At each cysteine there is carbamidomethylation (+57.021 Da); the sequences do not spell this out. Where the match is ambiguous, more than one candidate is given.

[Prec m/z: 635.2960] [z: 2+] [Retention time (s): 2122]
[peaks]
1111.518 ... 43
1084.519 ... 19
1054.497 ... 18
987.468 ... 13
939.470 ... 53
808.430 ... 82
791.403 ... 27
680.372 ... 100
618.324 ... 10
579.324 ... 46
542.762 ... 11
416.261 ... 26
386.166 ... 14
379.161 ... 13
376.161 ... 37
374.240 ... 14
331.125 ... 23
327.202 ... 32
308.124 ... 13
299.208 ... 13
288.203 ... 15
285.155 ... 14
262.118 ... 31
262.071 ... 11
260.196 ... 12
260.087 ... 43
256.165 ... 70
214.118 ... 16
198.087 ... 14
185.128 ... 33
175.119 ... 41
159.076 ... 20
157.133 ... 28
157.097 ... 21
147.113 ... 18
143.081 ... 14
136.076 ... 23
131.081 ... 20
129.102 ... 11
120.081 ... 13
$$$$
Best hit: ASGDMQTYQIR 99%
PTMs: none; Chemical formula: C52H84N16O19S; Calculated mass: 1268.5819 Da; Precursor mass error: -3.5 ppm; Source protein: Cyclic AMP-dependent transcription factor ATF-1 (ATF1, P18846); Protein positions: 172-182; Order taken from the database: A1-S2
Ions assigned:
- a(2), 131.081
- imm Y, 136.076
- b(2), 159.076
- y(1), 175.119
- b(3)-H2O, 198.087
- internal-SGD, 260.087
- y(2), 288.203
- b(4), 331.125
- y(3), 416.261
- y(4), 579.324
- y(5), 680.372
- y(6)-NH3, 791.403
- y(6), 808.430
- y(7), 939.470
- y(8), 1054.497
- y(9), 1111.518

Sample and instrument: Sample origin: Homo sapiens. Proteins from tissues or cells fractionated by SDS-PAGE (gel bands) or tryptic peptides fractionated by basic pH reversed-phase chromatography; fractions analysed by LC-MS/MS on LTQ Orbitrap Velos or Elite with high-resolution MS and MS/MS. Sample details: clinical group: histologically normal; time: adult; material: B cells; extract: basic reversed-phase peptide fractionation; method: basic reversed-phase fractionation, LTQ Orbitrap Elite; fraction: 22. Peptides were fragmented with HCD.